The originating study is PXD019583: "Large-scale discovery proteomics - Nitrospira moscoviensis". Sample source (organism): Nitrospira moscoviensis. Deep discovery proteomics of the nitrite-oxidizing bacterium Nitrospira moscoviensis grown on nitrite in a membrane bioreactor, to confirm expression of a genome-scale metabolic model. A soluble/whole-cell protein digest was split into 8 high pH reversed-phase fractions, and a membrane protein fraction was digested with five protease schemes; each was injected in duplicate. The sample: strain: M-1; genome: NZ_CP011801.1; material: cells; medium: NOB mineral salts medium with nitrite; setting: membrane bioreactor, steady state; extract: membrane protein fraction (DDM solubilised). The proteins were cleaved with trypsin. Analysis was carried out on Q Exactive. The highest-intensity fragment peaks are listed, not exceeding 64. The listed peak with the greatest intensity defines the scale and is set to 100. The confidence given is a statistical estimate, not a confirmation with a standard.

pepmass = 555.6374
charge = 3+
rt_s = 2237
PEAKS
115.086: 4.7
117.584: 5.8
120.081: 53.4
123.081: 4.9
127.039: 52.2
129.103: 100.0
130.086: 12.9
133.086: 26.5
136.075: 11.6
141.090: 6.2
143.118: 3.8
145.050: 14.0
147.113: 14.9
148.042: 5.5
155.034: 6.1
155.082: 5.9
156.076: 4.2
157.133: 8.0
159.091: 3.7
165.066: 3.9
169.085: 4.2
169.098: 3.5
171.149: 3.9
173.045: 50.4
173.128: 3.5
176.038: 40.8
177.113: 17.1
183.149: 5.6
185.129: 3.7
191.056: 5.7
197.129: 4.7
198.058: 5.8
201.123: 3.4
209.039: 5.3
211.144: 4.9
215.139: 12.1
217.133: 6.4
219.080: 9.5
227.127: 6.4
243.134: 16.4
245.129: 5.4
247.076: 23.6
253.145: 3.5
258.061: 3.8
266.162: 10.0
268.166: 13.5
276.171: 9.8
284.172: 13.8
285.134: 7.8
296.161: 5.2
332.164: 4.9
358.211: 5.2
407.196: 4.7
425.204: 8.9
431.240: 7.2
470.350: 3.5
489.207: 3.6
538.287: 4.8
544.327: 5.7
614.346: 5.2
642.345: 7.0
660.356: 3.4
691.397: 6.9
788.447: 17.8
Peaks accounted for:
120.08	imm(F)
129.10	y1-H2O
130.09	y1-NH3
147.11	y1
148.04	a1
176.04	b1
219.08	a2
247.08	b2
266.16	y2-H2O
284.17	y2
296.16	b3-CH4SO
332.16	a3
358.21	internal-PFI
425.20	b4-CH4SO
431.24	y3
489.21	b4
538.29	b5-CH4SO
544.33	y4
642.35	internal-PFIFH
691.40	y5
788.45	y6
Top hit: (fo)-M(ox)ALELFKPFIFHK
How sure: 85%
Not ruled out: something else (confidence 15%)
PTMs: formylation on the N-terminus and oxidation on M1
Elemental formula: C82H121N17O18S
Mass error: +6.4 ppm
Matched intensity: 48%
Bonds covered: 9 of 12
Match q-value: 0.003
Protein match: DNA-directed RNA polymerase subunit beta' (rpoC, A0A0K2G9J9)
Protein positions: 373-385
Taxon: Nitrospira moscoviensis
Observed mass: 1663.890 Da
Residues the ladder does not order: L3-E4, L5-K7